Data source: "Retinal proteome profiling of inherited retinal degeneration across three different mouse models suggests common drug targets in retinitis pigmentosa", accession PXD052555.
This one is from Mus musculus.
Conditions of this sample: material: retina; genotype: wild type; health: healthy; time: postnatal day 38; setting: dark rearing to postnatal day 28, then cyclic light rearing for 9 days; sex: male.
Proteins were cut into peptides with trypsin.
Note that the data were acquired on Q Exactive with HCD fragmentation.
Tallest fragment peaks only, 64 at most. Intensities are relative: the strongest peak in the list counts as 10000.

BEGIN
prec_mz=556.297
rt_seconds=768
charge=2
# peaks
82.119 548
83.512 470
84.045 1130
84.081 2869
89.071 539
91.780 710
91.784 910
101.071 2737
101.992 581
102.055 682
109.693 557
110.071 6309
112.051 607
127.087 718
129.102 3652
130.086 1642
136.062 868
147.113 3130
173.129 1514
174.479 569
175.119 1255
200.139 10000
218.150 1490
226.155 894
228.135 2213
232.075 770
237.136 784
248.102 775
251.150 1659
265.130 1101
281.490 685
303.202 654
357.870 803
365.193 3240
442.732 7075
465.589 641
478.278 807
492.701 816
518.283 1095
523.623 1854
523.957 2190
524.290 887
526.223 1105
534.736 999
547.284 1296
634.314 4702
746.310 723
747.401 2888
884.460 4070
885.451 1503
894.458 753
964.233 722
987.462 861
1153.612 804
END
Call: [+57.0215]-AVHLSSGGQAK
How sure: favoured, 75%
Could also be: another sequence or form [outside chance, 25%]
What each peak is: 84.045 immonium Q-NH3; 84.081 immonium K-NH3; 101.071 a1; 110.071 immonium H; 129.102 y1-H2O; 130.086 y1-NH3; 147.113 y1; 200.139 a2; 218.150 y2; 228.135 b2; 237.136 int. VH; 251.150 int. HL; 365.193 b3; 442.732 y9++; 478.278 b4; 547.284 y6; 634.314 y7; 747.401 y8; 884.460 y9